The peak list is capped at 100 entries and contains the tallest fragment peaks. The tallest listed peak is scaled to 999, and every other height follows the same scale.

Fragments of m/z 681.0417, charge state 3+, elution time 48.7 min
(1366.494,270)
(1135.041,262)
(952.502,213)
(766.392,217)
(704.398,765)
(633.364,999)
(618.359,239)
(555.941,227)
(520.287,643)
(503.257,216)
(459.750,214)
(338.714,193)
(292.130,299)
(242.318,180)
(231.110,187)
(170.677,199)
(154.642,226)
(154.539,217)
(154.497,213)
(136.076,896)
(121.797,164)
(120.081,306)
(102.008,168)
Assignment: ISFEVFLPIYQAISK(+43.01)SR - 40%
Observed mass: 2040.103 Da
Matched peaks:
120.081 imm F
136.076 imm Y
292.130 YQ internal
503.257 y4-NH3
520.287 y4
633.364 y5
704.398 y6

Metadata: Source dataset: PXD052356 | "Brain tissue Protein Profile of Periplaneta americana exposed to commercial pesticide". organism=Periplaneta americana. Conditions of this sample: material: brain tissue; treatment: commercial pesticide (Laxman Rekha). The peptides result from digestion with trypsin. MS instrument: Q Exactive | fragmentation: HCD.